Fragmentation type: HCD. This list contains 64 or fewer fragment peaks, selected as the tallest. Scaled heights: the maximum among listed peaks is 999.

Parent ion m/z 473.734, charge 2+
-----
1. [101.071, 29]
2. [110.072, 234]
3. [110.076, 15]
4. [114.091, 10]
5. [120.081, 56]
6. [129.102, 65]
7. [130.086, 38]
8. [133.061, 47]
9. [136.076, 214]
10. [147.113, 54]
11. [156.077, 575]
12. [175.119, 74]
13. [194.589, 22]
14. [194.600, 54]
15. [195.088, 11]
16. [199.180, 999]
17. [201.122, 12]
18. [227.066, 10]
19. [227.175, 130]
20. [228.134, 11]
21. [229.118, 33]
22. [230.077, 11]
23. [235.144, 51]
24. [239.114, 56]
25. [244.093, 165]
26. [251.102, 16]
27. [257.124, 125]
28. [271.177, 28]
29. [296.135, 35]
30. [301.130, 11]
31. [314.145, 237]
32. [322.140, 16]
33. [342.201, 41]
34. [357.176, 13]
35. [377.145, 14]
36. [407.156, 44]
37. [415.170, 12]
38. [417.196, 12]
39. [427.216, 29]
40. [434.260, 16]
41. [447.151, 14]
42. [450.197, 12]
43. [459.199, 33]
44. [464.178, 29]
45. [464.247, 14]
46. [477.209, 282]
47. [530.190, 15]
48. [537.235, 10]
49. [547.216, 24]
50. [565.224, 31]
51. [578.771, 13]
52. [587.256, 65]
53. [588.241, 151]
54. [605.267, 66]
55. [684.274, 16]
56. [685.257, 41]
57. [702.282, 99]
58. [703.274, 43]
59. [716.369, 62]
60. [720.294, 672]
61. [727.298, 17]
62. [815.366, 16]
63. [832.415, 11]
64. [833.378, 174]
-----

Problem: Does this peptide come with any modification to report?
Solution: None.

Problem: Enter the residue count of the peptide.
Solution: 8 residues.

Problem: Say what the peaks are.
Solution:
Q immonium 101.071
H immonium 110.072
Y immonium 136.076
y_1+ 156.077
a_2+ 199.180
ID-CO internal 201.122
b_2+ 227.175
ID internal 229.118
y_2-H2O+ 239.114
DQ internal 244.093
y_2+ 257.124
y_3-H2O+ 296.135
y_3+ 314.145
YGT internal 322.140
b_3+ 342.201
IDQ internal 357.176
DQY internal 407.156
y_7++ 417.196
QYGT internal 450.197
y_4-H2O+ 459.199
DQYG internal 464.178
y_4+ 477.209
y_5-H2O+ 587.256
y_5-NH3+ 588.241
y_5+ 605.267
y_6-H2O+ 702.282
y_6-NH3+ 703.274
y_6+ 720.294
y_7-H2O+ 815.366
y_7+ 833.378

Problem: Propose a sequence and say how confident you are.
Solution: LIDQYGTH
Conf.: 0.99

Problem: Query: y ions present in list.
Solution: y1, y2, y3, y4, y5, y6 and y7.